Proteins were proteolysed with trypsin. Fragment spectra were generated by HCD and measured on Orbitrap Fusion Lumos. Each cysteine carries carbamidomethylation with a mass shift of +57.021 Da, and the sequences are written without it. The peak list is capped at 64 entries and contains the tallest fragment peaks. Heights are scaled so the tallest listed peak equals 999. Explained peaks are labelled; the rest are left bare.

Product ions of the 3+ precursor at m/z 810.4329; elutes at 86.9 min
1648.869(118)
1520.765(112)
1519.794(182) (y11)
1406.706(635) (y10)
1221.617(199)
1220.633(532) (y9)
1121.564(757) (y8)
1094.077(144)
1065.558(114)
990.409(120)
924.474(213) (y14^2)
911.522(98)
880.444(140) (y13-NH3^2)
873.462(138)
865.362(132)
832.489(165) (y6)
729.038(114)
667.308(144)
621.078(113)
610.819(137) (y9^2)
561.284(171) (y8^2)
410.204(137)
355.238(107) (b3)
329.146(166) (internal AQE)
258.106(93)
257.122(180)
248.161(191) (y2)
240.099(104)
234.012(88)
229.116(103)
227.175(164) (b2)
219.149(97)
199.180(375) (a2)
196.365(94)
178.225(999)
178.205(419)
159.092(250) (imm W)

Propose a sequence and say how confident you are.
LIQQVAQEIWVCEK[GG]QTITK
Confidence in the match: highly likely, 95%
Other contenders: none in contention